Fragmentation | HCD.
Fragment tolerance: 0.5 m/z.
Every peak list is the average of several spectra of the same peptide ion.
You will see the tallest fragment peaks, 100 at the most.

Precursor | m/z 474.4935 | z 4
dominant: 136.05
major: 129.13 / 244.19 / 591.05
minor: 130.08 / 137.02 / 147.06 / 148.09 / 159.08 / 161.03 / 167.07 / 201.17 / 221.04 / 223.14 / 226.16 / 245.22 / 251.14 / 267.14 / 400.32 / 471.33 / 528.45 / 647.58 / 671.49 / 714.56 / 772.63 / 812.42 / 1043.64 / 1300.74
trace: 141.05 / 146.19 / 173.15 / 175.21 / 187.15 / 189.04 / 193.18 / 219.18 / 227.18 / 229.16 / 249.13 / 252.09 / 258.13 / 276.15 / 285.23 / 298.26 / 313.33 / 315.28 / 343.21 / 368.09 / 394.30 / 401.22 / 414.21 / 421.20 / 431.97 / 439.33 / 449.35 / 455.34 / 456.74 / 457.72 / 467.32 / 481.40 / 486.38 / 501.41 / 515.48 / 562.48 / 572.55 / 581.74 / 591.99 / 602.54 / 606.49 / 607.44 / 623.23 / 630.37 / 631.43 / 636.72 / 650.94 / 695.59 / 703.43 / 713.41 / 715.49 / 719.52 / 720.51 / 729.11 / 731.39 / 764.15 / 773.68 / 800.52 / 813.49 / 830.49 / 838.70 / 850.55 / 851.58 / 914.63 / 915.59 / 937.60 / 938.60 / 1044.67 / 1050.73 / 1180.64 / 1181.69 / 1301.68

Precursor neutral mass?
Using (m/z − 1.00728) × 4, the mass is 1893.945 Da.

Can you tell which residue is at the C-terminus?
Lysine, i.e. K.

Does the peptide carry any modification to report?
None to report.

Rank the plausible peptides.
YGMSYIHETVWKGVPK
Posterior probability: 99%
Other possibilities: none

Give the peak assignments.
y1	147.06
y2	244.19
y3	343.21
y4	400.32
y5	528.45
y6	714.56
y8	914.63
y9	1043.64
y10	1180.64
y10²⁺	591.05
y13²⁺	772.63
b2	221.04
b4	439.33
b10	1181.69
y1-H2O	129.13
y2-H2O	226.16
b4-H2O	421.20
a2	193.18
imm Y	136.05
imm W	159.08
y4 M+1	401.22
y9 M+1	1044.67